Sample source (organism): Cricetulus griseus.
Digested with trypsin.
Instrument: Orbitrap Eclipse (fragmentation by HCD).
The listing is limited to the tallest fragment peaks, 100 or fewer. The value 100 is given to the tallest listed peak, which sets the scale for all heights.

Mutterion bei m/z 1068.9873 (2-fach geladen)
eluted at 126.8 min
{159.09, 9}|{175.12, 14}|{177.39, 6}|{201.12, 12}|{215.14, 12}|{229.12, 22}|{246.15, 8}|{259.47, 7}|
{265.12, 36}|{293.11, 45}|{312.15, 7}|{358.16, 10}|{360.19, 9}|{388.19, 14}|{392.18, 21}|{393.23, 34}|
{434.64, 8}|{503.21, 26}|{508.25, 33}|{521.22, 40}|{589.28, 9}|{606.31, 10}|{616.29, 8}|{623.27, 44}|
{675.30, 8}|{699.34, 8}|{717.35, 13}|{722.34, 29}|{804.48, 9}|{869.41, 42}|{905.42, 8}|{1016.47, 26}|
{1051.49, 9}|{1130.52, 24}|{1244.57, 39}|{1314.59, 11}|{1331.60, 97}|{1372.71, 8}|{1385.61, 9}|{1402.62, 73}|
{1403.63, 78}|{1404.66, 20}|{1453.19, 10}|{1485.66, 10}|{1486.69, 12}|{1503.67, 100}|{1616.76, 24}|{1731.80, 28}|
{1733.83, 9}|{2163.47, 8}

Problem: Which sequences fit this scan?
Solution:
  EYLDLTASNNFFVDDFAR	fairly high

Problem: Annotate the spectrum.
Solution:
175.12: y1
201.12: int. LD-CO
215.14: int. LT
229.12: int. LD
246.15: y2
265.12: a2
293.11: b2
388.19: b3-H2O
392.18: int. YLD
393.23: y3
503.21: b4-H2O
508.25: y4
521.22: b4
616.29: b5-H2O
623.27: y5
717.35: b6-H2O
722.34: y6
869.41: y7
1016.47: y8
1130.52: y9
1244.57: y10
1314.59: y11-NH3
1331.60: y11
1385.61: y12-NH3
1402.62: y12
1403.63: y12+i
1485.66: y13-H2O
1503.67: y13
1616.76: y14
1731.80: y15

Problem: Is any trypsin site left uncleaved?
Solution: It has none.

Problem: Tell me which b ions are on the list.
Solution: b2 and b4.

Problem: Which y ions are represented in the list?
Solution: y1, y2, y3, y4, y5, y6, y7, y8, y9, y10, y11, y12, y13, y14 and y15.

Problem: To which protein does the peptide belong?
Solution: UDP-glucose:glycoprotein glucosyltransferase 1 (Uggt1, A0A9J7EYJ7), residues 715 to 732; it is shared, with other genes numbering 1.